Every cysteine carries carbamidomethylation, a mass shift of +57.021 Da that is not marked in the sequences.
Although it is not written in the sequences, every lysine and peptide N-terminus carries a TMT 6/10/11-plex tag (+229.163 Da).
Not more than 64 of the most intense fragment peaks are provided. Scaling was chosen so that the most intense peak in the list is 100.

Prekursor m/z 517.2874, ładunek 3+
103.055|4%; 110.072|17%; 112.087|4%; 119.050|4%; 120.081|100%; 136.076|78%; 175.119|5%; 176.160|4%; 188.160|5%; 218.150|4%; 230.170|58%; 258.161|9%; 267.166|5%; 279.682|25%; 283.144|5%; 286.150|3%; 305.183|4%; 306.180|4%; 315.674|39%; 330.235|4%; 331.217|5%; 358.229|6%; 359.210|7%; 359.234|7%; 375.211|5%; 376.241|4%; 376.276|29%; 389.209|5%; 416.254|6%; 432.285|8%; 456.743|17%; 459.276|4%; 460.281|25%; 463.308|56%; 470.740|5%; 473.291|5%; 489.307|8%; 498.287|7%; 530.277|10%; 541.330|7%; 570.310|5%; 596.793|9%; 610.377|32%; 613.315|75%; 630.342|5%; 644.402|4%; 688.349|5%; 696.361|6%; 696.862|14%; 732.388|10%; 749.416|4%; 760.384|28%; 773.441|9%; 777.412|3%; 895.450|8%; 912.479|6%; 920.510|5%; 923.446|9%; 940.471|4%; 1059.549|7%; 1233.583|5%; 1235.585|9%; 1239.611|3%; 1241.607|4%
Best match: ERDFYFSK 0.99
Mods: only the fixed ones
Chemical formula: C67[13C]8H110N14[15N]2O19
Calculated mass: 1548.8342 Da
Explained intensity: 66%
Backbone bonds with an ion: 7 of 7
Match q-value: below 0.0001
From protein: Microtubule-associated protein RP/EB family member 3 (Mapre3, Q6PER3)
Protein positions: 222-229
Organism: Mus musculus
Precursor neutral mass: 1548.840 Da
Order taken from the database: none
Fragment ions: imm(R-NH3) (112.087), imm(F) (120.081), imm(Y) (136.076), intact tag (230.170), b2^2 (258.161), b3^2 (315.674), a1 (331.217), b1 (359.210), y1 (376.276), b4^2 (389.209), y2 (463.308), b5^2 (470.740), b2-NH3 (498.287), y3 (610.377), b3-NH3 (613.315), b3 (630.342), a4 (749.416), b4-NH3 (760.384), y4 (773.441), b4 (777.412), a5 (912.479), y5 (920.510), b5-NH3 (923.446), b5 (940.471)

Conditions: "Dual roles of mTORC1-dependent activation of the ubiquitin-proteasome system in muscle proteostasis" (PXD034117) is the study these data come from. This sample is of Mus musculus origin. Sample conditions: material: skeletal muscle. The peptides result from digestion with trypsin. The mass spectrometer used for acquisition was Q Exactive HF.